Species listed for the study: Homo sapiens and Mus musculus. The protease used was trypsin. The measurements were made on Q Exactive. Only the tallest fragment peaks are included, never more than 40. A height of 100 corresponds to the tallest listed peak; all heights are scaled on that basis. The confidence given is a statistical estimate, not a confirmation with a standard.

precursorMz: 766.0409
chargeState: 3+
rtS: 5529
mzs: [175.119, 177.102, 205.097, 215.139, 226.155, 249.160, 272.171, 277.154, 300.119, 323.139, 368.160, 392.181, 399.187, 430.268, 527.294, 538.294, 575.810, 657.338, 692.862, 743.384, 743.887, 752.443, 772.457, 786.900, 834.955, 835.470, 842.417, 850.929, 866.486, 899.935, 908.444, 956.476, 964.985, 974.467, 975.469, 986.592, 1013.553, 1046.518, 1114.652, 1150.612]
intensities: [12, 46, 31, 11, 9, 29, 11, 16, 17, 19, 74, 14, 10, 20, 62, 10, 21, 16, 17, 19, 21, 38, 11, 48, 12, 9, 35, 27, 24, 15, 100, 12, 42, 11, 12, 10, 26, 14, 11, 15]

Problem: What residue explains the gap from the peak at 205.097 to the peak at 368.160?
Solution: The two peaks differ by 163.063; this matches tyrosine (Y), residue mass 163.063.

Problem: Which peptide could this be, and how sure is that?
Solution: GFYLN[Deamidated]QSTAYHFNPKPASPR, 98%

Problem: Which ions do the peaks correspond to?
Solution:
ion	m/z
y16^2	908.44
b3	368.16
y5	527.29
y14^2	786.90
a2	177.10
y17^2	964.99
y7	752.44
y15-NH3^2	842.42
b2	205.10
internal YL-CO	249.16
y15^2	850.93
y9	1013.55
y8	866.49
y13^2+i	743.89
y10^2	575.81
y13^2	743.38
y12^2	692.86
internal YL	277.15
y11^2	657.34
y10	1150.61
y16-NH3^2	899.94
y18^2	1046.52
internal YLN[Deamidated]	392.18
y17-NH3^2	956.48
y1	175.12
y2	272.17
internal PK	226.16

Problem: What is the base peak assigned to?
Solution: m/z 908.444 is labelled y16^2, which refers to the last 16 residues (NQSTAYHFNPKPASPR), charge 2+.

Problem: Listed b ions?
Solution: b2 and b3.